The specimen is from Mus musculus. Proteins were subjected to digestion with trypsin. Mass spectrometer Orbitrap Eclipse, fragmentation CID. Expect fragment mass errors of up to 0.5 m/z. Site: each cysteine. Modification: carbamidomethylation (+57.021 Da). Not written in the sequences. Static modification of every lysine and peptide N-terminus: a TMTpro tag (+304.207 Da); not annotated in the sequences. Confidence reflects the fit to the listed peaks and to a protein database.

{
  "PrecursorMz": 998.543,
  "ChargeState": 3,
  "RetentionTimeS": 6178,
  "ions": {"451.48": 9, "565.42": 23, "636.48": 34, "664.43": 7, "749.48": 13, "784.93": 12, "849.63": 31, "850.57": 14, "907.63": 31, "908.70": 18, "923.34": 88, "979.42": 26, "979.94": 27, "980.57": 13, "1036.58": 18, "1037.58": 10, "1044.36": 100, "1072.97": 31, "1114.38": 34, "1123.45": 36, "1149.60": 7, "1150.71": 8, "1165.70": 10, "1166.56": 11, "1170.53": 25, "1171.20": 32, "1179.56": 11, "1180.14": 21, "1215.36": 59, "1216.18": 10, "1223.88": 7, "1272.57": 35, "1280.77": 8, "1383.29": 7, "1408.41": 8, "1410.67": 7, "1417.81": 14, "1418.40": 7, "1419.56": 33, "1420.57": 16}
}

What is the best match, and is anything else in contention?
EDDKLTEEEFIEGTLANK [0.99]

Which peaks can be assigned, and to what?
ion	m/z
b12++	1044.36
b10++	923.34
b16++	1215.36
b14++	1123.45
b17++	1272.57
y3	636.48
y6	907.63
b9++	849.63
b13++	1072.97
b11++	979.94
y2	565.42
y6 M+1	908.70
y7	1036.58
y5	850.57
y4	749.48
b8++	784.93
b15++	1179.56
y7 M+1	1037.58
y15++	1165.70
y1	451.48
y17++	1280.77
y8	1149.60
b3	664.43

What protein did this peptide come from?
Recoverin (Rcvrn, P34057), residues 163 to 180.

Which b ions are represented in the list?
b3, b8, b9, b10, b11, b12, b13, b14, b15, b16 and b17.

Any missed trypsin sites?
1, C-terminal to K4.

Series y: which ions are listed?
y1, y2, y3, y4, y5, y6, y7, y8, y15 and y17.